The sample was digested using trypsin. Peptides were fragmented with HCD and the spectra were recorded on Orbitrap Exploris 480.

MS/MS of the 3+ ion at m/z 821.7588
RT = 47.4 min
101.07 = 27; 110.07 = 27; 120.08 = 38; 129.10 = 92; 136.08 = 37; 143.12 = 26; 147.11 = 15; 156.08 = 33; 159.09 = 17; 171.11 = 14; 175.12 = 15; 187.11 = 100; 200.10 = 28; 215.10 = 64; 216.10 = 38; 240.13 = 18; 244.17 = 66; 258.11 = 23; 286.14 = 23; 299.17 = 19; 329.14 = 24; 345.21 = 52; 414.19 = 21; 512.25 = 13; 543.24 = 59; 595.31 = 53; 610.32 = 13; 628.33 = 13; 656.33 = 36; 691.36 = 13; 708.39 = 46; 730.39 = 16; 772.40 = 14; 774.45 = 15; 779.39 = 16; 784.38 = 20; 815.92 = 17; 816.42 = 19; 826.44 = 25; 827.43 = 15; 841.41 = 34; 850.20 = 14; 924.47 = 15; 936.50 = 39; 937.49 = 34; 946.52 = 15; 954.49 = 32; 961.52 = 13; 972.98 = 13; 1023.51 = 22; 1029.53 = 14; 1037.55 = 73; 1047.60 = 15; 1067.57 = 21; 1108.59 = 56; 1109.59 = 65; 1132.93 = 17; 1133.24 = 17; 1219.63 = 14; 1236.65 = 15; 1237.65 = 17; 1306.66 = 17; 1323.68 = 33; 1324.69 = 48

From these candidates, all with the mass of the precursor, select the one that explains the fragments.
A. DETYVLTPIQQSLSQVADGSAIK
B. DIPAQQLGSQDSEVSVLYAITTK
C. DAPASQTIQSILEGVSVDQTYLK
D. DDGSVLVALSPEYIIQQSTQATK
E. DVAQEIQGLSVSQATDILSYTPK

Pick E, DVAQEIQGLSVSQATDILSYTPK. Matched b and y ion counts: 1 for A, 1 for B, 3 for C, 1 for D and 18 for E.

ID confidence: 0.99
Marked peaks:
187.11 → a2
129.10 → y1-H2O
1037.55 → y9
244.17 → y2
1109.59 → y10 M+1
215.10 → b2
543.24 → b5
1108.59 → y10
595.31 → y5
345.21 → y3
1324.69 → y12 M+1
708.39 → y6
936.50 → y8
216.10 → int. SQ
136.08 → Imm-Y
656.33 → b6
841.41 → b8
1323.68 → y12
954.49 → b9
200.10 → int. AQ
101.07 → Imm-Q
143.12 → int. VA-CO
329.14 → int. AQE
258.11 → int. QE
286.14 → b3
1023.51 → b10-H2O
414.19 → b4
784.38 → b7
299.17 → int. VAQ
1237.65 → y11 M+1
1306.66 → y12-NH3
147.11 → y1
1236.65 → y11
1219.63 → y11-NH3
171.11 → int. VA
691.36 → y6-NH3
628.33 → a6